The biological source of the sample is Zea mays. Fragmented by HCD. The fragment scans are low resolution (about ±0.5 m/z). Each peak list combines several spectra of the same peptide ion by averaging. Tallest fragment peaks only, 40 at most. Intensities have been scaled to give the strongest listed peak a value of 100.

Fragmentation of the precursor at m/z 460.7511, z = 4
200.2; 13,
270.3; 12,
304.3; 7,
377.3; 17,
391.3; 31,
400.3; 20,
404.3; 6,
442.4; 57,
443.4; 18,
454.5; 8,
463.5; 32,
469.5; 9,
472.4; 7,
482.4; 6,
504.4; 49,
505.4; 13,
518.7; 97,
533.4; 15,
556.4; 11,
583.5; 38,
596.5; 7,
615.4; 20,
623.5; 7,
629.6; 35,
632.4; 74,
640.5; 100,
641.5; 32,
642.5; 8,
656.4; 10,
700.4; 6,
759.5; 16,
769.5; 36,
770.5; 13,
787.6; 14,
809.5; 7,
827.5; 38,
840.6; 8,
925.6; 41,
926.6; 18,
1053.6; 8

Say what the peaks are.
- 304.3: y2 +ER
- 391.3: y3 +S
- 504.4: y4 +L
- 632.4: y5 +Q
- 769.5: y6 +H
- 925.6: y8 +VG
- 463.5: y8 2+
- 1053.6: y9 +Q
- 629.6: y11 2+ +GF
- 270.3: b2 +RI
- 200.2: b3 2+ +E
- 583.5: b5 +AI
- 640.5: b6 +G
- 787.6: b7 +F
- 615.4: y5-NH3
- 809.5: y7-NH3
- 454.5: y8-H2O 2+
- 623.5: b6-NH3
- 442.4: a4
- 759.5: a7
- 505.4: y4 M+1
- 641.5: b6 M+1
- 926.6: y8 M+1

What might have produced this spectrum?
1. RIEAIGFQVGHQLSER (confidence 0.99)

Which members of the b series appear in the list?
b2, b3, b5, b6 and b7.

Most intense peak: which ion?
The annotation at m/z 640.5 is b6, which stands for the first 6 residues (RIEAIG), charge 1+.

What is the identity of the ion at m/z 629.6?
The peak at m/z 629.6 is the ion y11 2+, which here means the last 11 residues (GFQVGHQLSER), charge 2+.